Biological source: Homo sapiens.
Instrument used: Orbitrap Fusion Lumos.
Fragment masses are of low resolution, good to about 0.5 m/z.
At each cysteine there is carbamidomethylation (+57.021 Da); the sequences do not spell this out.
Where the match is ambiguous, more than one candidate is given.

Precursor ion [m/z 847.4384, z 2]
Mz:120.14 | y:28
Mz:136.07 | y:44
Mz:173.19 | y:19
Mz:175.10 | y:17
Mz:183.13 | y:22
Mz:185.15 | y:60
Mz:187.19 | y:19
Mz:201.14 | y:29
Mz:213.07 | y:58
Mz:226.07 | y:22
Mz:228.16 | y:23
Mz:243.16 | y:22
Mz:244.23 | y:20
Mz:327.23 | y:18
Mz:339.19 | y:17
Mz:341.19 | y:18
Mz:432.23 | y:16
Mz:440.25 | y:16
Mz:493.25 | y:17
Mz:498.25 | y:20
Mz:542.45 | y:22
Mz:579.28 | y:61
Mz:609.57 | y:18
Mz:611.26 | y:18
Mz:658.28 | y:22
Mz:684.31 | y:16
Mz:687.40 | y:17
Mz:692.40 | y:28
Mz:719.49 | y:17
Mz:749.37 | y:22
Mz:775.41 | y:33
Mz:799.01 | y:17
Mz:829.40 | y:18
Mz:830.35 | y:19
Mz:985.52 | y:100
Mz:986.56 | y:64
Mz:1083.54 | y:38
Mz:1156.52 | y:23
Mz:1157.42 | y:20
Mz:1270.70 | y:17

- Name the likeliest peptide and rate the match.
  LVINGNPIT[+79.9663]IFQER, probability 99%

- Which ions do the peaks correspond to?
  985.52 [y8-H3PO4], 579.28 [y4], 185.15 [a2], 213.07 [b2], 1083.54 [y8], 775.41 [y6-H3PO4], 692.40 [y5], 120.14 [immonium F], 1156.52 [y10-H3PO4], 542.45 [y8^2], 1157.42 [y10-H3PO4 13C], 611.26 [b6], 493.25 [y8-H3PO4^2], 175.10 [y1], 1270.70 [y11-H3PO4], 440.25 [b4], 432.23 [y3]

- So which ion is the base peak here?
  The ion y8-H3PO4 accounts for m/z 985.52: the last 8 residues (PITIFQER), charge 1+ after loss of phosphoric acid.